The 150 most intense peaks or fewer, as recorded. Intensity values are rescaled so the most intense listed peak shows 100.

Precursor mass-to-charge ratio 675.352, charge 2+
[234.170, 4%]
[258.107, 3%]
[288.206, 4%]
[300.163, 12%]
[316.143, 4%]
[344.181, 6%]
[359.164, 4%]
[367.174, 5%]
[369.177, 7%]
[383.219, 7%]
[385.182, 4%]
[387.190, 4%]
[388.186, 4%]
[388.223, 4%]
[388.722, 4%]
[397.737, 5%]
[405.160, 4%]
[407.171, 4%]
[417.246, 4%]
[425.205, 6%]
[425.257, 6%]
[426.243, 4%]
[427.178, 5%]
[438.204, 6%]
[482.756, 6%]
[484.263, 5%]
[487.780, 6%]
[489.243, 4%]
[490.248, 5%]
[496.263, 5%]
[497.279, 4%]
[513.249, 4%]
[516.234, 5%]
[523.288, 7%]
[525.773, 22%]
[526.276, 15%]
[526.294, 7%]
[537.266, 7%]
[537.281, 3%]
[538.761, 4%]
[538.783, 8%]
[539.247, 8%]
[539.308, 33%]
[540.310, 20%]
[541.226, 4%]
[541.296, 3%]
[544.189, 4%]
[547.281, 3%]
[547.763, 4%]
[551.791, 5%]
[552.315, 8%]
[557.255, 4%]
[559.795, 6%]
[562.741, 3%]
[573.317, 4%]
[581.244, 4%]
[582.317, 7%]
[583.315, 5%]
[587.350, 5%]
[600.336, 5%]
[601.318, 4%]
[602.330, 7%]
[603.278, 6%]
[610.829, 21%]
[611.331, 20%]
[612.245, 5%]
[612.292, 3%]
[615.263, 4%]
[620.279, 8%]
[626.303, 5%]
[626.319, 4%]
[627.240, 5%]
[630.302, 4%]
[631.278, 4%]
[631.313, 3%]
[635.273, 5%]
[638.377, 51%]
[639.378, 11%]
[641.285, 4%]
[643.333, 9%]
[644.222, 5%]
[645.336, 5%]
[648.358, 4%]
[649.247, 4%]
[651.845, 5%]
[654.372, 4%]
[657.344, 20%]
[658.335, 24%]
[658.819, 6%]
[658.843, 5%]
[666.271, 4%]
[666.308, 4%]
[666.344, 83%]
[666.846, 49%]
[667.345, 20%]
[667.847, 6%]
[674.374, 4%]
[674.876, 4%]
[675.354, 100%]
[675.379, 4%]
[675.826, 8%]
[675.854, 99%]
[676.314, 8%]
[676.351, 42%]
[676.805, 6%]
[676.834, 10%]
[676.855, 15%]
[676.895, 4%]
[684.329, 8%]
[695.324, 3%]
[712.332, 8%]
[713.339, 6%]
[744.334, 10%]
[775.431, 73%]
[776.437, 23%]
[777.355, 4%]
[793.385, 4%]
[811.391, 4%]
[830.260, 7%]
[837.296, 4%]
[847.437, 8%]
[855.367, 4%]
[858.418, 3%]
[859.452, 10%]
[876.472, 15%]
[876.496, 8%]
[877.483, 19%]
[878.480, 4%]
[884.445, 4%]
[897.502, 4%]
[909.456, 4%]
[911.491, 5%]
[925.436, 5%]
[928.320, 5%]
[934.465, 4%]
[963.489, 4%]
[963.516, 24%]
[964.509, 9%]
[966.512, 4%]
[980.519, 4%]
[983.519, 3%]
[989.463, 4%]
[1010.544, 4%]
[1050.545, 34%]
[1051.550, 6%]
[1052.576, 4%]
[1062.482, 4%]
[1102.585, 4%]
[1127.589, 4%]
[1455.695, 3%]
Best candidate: EGISSTHVNHLR
Confidence: 99%
Competing matches: none
Calculated monoisotopic mass: 1348.6848 Da
Precursor neutral mass: 1348.689 Da
Peptide ends: one end was not made by the enzyme
Stretches of unproven order: L11-R12
Fragment assignments:
288.206: y2
369.177: b4-H2O
387.190: b4
388.223: y6 2+
388.722: y6 2+ isotope
425.257: y3
525.773: y9 2+
526.276: y9 2+ isotope
539.308: y4
540.310: y4 isotope
557.255: b6-H2O
573.317: y10-H2O 2+
582.317: y10 2+
610.829: y11 2+
611.331: y11 2+ isotope
638.377: y5
639.378: y5 isotope
666.344: p-H2O 2+
666.846: p-H2O 2+ isotope
667.345: p-H2O 2+ 2nd isotope
667.847: p-H2O 2+ 3rd isotope
675.354: p 2+
675.854: p 2+ isotope
676.351: p 2+ 2nd isotope
676.855: p 2+ 3rd isotope
684.329: a7
712.332: b7
713.339: b7 isotope
775.431: y6
776.437: y6 isotope
793.385: b8-H2O
811.391: b8
859.452: y7-NH3
876.472: y7
925.436: b9
963.516: y8
1050.545: y9
1051.550: y9 isotope
1062.482: b10

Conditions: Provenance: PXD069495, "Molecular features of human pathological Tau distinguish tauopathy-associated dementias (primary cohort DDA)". Biological source: Homo sapiens. The digestion used trypsin. These spectra were measured on timsTOF Pro.